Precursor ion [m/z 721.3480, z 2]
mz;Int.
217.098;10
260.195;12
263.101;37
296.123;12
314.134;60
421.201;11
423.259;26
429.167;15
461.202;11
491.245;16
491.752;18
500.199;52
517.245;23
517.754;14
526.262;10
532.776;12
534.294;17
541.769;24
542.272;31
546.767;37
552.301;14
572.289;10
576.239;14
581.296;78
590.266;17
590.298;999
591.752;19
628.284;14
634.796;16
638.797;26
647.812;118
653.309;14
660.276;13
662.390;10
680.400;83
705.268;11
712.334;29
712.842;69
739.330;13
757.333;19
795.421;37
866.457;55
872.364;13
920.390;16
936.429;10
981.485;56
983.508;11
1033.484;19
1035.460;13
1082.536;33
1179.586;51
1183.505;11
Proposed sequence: FDPTDADKEYLK
Match confidence: 99%
Matched intensity: 84%
Backbone bonds with an ion: 10 of 11
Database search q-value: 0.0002
Fragment assignments: 590.30 (y10(2+)), 647.81 (y11(2+)), 680.40 (y5), 581.30 (y10-H2O(2+)), 712.84 (precursor-NH3(2+)), 314.13 (internal DPT), 981.49 (y8), 866.46 (y7), 500.20 (internal PTDAD), 1179.59 (y10), 263.10 (b2), 795.42 (y6), 1082.54 (y9), 542.27 (y9(2+) isotope), 712.33 (precursor-H2O(2+)), 423.26 (y3), 638.80 (y11-H2O(2+)), 541.77 (y9(2+)), 591.75 (b10(2+)), 534.29 (y4-H2O), 491.25 (y8(2+)), 552.30 (y4), 872.36 (b8-H2O), 296.12 (internal DPT-H2O), 260.20 (y2), 461.20 (b4), 662.39 (y5-H2O)

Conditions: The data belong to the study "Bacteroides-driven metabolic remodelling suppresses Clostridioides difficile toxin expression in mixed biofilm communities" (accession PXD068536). The biological source of the sample is Phocaeicola dorei CL02T00C15. The study asks how Bacteroides species change Clostridioides difficile toxin expression in mixed biofilms. Proteomics compares Phocaeicola (Bacteroides) dorei biofilms grown alone with biofilms co-cultured with C. difficile, three biological replicates each. The protease here was trypsin. Instrument: timsTOF Pro.